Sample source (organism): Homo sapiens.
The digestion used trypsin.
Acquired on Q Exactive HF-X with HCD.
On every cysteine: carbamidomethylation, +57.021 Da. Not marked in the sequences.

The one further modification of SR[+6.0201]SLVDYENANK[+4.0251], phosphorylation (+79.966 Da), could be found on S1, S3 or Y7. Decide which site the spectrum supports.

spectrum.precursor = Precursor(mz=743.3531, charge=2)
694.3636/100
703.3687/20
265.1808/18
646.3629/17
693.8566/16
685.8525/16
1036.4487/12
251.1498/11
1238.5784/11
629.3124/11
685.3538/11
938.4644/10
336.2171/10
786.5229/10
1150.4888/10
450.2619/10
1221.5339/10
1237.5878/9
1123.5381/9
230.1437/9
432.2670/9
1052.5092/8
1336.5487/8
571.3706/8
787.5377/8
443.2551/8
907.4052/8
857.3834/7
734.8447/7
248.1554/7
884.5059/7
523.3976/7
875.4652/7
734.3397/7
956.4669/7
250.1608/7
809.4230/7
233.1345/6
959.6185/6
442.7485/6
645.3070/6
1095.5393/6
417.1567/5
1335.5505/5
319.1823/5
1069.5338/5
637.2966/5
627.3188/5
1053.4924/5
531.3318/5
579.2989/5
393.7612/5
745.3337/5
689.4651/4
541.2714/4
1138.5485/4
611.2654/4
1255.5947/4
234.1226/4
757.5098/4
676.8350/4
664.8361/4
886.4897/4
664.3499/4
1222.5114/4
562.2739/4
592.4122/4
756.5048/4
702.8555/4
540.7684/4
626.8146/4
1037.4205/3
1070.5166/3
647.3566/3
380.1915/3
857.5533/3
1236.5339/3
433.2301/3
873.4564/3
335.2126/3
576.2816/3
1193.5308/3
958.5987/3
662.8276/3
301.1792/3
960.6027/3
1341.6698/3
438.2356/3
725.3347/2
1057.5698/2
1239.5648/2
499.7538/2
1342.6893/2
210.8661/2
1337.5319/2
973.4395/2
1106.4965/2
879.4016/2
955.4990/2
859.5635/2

The residue carrying it is S3: SR[+6.0201]S[+79.9663]LVDYENANK[+4.0251]. The ions b2 at 250.1608 and y10 at 1236.5339 fit S3 and not S1. S3, not Y7, is consistent with b5 at 629.3124, y7 at 857.3834 and y8 at 956.4669.

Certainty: 0.99
Interpreted peaks: 694.3636 parent-H3PO4(2+), 265.1808 y2, 646.3629 b6-H3PO4, 1036.4487 b8, 629.3124 b5, 938.4644 b8-H3PO4, 336.2171 y3, 1150.4888 b9, 450.2619 y4, 1221.5339 b10, 1237.5878 b11-H3PO4, 1123.5381 b10-H3PO4, 432.2670 b4-H3PO4, 1052.5092 b9-H3PO4, 1336.5487 b11 13C, 907.4052 b7, 857.3834 y7, 734.8447 parent-NH3(2+), 248.1554 y2-NH3, 734.3397 parent-H2O(2+), 956.4669 y8, 250.1608 b2, 809.4230 b7-H3PO4, 233.1345 b2-NH3, 417.1567 b3, 1335.5505 b11, 319.1823 b3-H3PO4, 1069.5338 y9, 531.3318 b5-H3PO4, 579.2989 y5, 1138.5485 y10-H3PO4, 611.2654 b10(2+), 562.2739 y5-NH3, 1236.5339 y10, 433.2301 y4-NH3, 1193.5308 a10, 725.3347 y6-NH3, 879.4016 a7